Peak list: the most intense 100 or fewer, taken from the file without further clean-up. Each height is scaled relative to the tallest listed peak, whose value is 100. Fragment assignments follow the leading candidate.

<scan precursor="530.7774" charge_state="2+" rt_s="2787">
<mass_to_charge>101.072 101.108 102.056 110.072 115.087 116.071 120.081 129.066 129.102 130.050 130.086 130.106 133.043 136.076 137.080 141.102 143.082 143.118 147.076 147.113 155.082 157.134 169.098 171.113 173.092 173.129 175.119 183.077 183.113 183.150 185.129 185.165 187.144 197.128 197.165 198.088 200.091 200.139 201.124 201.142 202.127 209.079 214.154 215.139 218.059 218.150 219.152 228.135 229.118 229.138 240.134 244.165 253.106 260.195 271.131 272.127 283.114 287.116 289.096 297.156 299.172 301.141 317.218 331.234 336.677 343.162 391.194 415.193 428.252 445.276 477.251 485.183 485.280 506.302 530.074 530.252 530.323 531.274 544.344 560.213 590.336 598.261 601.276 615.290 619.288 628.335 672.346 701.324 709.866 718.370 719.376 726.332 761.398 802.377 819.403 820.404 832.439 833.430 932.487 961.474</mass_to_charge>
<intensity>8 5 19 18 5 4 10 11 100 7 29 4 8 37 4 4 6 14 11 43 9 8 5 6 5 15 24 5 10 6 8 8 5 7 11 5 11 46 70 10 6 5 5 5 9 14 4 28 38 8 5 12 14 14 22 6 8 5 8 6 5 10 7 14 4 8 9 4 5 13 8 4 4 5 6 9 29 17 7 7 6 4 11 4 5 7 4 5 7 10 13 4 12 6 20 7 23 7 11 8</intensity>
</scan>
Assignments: y1-H2O (129.102); a2 (201.124); y2-H2O (200.139); y1 (147.113); b2 (229.118); y1-NH3 (130.086); y8 (832.439); immonium E (102.056); y2 (218.150); y3 (331.234); y4 (445.276); y7 (761.398); y2-H2O+i (201.142); int(AGC(+57.02)) (289.096); immonium C(cam) (133.043); y9 (961.474); y5 (544.344); a2+i (202.127); int(NLA) (299.172); immonium K (101.108); y4-NH3 (428.252); b6-H2O (598.261); y1-H2O+i (130.106); y2+i (219.152)
Top candidate: VEAGC(+57.02)VNLAK
Conf.: very strong
Runners-up: none
Mods: carbamidomethylation on C5
Molecular formula: C44H77N13O15S
Theoretical neutral mass: 1059.5383 Da
Error: +1.9 ppm
Share of listed intensity explained: 41%
Bonds covered: 8 of 9

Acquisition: Source organism: Arabidopsis thaliana. Recorded for this sample: genotype: FER-GFP transgenic; treatment: FER-GFP pull-down. Proteins were cut into peptides with trypsin. The peptide ions were fragmented by HCD; the mass spectrometer was Q Exactive Plus.